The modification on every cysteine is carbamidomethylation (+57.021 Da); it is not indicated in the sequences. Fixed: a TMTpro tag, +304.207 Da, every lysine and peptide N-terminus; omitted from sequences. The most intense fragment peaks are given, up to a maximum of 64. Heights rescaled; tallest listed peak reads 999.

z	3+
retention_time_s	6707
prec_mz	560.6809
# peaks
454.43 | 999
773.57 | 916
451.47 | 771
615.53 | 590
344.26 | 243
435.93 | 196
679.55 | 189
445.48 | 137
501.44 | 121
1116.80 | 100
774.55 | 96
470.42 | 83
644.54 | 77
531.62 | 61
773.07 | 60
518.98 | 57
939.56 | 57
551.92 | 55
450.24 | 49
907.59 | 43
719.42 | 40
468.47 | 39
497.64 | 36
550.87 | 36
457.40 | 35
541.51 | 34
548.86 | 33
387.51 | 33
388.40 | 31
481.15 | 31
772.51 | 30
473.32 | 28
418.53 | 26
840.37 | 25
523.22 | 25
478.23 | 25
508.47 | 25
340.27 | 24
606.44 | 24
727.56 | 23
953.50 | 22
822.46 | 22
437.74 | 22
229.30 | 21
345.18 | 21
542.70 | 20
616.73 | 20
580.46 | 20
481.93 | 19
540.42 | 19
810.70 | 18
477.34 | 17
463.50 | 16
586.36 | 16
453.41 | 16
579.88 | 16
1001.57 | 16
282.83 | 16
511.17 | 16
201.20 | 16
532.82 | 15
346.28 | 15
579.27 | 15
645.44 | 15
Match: IILEPMDLK (high)
Modified residues: only the fixed ones | Molecular formula: C65[13C]14H136N12[15N]4O20S | Error: +1.2 ppm | Backbone bonds with an ion: 7 of 8 | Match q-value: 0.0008 | Taxon: Mus musculus
Fragment matches:
y3++ 340.27
b4++ 387.51
b1 418.53
b5++ 435.93
y5-H2O++ 445.48
y1 451.47
y5++ 454.43
b6++ 501.44
y6++ 518.98
b8-H2O++ 606.44
b8++ 615.53
b3 644.54
b3 M+1 645.44
y3 679.55
b4 773.57
b4 M+1 774.55
y5 907.59
b7 1116.80

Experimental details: The sample was taken from Mus musculus. Sample conditions: material: retina; mixed conditions: nine mouse strains at 4, 12 and 18 months, both sexes, plus pooled carrier channel. Proteins were subjected to digestion with trypsin. The mass spectrometer used was Orbitrap Eclipse, with CID as the fragmentation method. Fragment m/z values are accurate only to about 0.5.